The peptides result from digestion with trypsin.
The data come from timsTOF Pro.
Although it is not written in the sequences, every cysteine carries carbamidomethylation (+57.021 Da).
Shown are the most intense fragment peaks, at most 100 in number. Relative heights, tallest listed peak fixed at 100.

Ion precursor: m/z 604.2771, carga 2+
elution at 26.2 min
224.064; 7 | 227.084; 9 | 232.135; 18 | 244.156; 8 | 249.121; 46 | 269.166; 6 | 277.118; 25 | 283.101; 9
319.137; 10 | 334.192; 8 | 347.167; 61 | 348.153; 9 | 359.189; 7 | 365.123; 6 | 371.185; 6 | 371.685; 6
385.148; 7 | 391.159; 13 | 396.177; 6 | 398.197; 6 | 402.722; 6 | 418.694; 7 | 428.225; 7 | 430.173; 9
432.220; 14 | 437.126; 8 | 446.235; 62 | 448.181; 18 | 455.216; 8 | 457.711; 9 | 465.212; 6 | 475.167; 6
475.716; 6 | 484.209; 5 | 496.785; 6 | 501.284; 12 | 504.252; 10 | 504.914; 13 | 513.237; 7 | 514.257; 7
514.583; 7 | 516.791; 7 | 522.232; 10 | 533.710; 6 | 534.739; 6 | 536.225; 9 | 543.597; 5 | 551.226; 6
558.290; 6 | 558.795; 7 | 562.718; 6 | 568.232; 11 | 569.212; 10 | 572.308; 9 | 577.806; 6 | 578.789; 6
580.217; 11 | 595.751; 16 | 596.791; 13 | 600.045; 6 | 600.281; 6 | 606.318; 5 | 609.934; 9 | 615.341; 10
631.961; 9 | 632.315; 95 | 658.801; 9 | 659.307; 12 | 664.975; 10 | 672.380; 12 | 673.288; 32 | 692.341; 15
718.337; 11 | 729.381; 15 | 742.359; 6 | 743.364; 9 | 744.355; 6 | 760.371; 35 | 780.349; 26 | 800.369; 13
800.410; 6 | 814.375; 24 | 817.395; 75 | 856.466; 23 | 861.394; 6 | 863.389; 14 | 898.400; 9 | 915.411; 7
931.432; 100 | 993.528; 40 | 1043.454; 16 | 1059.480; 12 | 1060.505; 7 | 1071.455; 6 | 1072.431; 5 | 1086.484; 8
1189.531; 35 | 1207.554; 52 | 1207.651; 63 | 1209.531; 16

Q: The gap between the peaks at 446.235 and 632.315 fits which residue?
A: The difference is 186.080, which corresponds to tryptophan (W), residue mass 186.079.

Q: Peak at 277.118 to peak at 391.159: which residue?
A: The spacing comes out at 114.041. That corresponds to asparagine (N), residue mass 114.043.

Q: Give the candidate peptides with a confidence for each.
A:
1. FENGQWVDGR: 99%

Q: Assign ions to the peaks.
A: a2 at 249.12, b2 at 277.12, y3 at 347.17, y6-H2O^2 at 371.69, b3 at 391.16, y4-H2O at 428.23, b4-H2O at 430.17, y4 at 446.24, b4 at 448.18, y8-NH3^2 at 457.71, y9-NH3^2 at 522.23, y5 at 632.32, y6-H2O at 742.36, y6 at 760.37, y7-NH3 at 800.37, y7 at 817.40, b7 at 861.39, y8 at 931.43, y9-NH3 at 1043.45, parent at 1207.55

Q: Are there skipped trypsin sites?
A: The peptide contains none.

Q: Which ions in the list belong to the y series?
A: y3, y4, y5, y6, y7 and y8.